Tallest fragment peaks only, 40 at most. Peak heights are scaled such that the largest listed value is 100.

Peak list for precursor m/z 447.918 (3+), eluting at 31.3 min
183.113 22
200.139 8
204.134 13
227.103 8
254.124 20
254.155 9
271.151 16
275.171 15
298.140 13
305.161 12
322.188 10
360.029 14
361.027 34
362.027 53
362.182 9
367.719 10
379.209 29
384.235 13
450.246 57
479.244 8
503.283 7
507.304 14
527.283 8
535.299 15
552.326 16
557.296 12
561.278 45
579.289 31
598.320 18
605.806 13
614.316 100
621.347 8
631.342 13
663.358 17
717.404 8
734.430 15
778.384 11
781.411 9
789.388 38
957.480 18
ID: KTAPEALQEVAGK - 0.99
Modified residues: none; Formula: C58H100N16O20; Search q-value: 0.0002; Protein: Glycosyl hydrolase, family 65 (CT0838, Q8KE52); Position in protein: 535-547; Taxon: Chlorobaculum tepidum; Observed mass: 1340.732 Da
Assignments: y(2) (204.134) | y(3) (275.171) | int APE (298.140) | y(5) (503.283) | b(5) (527.283) | b(6) (598.320) | y(6)-NH3 (614.316) | y(6) (631.342)

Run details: The biological material was derived from Chlorobaculum tepidum TLS. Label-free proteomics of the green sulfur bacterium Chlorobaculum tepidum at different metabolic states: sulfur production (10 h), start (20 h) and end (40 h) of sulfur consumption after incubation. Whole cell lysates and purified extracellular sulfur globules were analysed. Sample details: material: extracellular sulfur globules; time: 20 hours post incubation. The proteins had been digested by trypsin. Fragmented by HCD.